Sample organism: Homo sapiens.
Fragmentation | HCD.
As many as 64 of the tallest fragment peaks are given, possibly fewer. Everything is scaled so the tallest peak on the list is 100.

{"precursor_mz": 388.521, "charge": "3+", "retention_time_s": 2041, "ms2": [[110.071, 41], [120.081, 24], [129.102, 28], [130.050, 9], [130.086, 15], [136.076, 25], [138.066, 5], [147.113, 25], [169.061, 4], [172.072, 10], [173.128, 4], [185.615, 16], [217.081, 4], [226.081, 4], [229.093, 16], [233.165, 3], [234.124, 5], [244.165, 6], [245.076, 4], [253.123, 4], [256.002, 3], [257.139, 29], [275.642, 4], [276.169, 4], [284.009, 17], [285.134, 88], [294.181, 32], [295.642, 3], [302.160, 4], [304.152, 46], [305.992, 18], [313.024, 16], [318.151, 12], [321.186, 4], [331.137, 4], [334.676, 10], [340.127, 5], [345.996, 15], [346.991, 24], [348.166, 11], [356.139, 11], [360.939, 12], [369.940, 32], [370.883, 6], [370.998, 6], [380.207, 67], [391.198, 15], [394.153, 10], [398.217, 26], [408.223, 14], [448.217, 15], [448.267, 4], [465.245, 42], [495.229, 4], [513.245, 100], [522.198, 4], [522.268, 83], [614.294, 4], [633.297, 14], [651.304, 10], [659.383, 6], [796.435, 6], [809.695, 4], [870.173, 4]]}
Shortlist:
- HFLDEGGNFK | 99%
Modifications: none
Calculated mass: 1162.5407 Da
Backbone bonds with an ion: 8 of 9
Neutral mass: 1162.541 Da
Fragment matches:
m/z 513.245: b4
m/z 285.134: b2
m/z 522.268: y5
m/z 380.207: b3-H2O
m/z 465.245: y4
m/z 110.071: Imm-H
m/z 294.181: y2
m/z 257.139: a2
m/z 129.102: y1-H2O
m/z 398.217: b3
m/z 147.113: y1
m/z 120.081: Imm-F
m/z 229.093: int. GGN
m/z 130.086: y1-NH3
m/z 391.198: y3-NH3
m/z 448.217: y4-NH3
m/z 408.223: y3
m/z 633.297: y6-H2O
m/z 172.072: int. GN
m/z 651.304: y6
m/z 276.169: y2-H2O
m/z 495.229: b4-H2O
m/z 253.123: y5-NH3++
m/z 245.076: int. DE
m/z 217.081: int. DE-CO